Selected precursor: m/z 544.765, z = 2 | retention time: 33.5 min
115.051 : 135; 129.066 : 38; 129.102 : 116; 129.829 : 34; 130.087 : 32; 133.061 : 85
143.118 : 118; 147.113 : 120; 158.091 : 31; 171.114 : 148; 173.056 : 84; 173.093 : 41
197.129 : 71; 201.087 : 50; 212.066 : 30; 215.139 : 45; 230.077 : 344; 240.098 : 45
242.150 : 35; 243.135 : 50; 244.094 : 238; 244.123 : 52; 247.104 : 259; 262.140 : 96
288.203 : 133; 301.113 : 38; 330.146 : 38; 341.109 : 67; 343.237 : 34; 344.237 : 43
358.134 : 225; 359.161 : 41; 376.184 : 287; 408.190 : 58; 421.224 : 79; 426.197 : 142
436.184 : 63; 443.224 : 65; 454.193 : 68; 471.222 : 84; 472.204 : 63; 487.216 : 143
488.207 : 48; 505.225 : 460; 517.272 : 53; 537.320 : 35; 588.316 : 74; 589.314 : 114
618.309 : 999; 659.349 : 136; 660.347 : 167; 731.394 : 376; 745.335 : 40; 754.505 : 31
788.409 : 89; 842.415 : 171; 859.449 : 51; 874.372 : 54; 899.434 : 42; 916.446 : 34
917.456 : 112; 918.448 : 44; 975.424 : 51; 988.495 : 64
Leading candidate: GGDQIIENDK [almost certain]
Mods: none
Formula: C44H73N13O19
Explained intensity: 64%
Measured neutral mass: 1087.515 Da
Order not fixed by the main ion series: none
Assigned peaks: [(115.051, "b2"), (129.102, "y1-H2O"), (130.087, "y1-NH3"), (147.113, "y1"), (173.056, "int(GD)"), (212.066, "b3-H2O"), (215.139, "int(IE-CO)"), (230.077, "b3"), (242.150, "int(QI)"), (243.135, "int(IE)"), (244.094, "int(DQ)"), (262.140, "y2"), (301.113, "int(GDQ)"), (341.109, "b4-NH3"), (358.134, "b4"), (359.161, "y3-NH3"), (376.184, "y3"), (421.224, "y7-H2O^2"), (443.224, "a5"), (454.193, "b5-NH3"), (471.222, "b5"), (472.204, "int(IEND)"), (487.216, "y4-H2O"), (488.207, "y4-NH3"), (505.225, "y4"), (618.309, "y5"), (731.394, "y6"), (842.415, "y7-NH3"), (859.449, "y7")]

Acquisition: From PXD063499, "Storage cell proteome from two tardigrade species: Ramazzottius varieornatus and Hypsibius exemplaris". Species in the dataset: Ramazzottius varieornatus and Hypsibius exemplaris. Two tardigrade species with different desiccation tolerance were compared by proteomics of their isolated storage cells, aiming to identify protein differences that could explain the tolerance disparity. Storage cells were isolated from starved adult animals of each species. Storage cells from 100 starved adults per replicate isolated in HBSS, filtered (35 µm), processed with iST kit (lysis, trypsin digestion); nanoLC C18 120 min gradient, Orbitrap Exploris 480 with FAIMS (CV -45/-60), DDA HCD. Experimental condition: material: storage cells; treatment: starved 48 h. Proteins were cut into peptides with trypsin. Which instrument and fragmentation? Orbitrap Exploris 480 and HCD.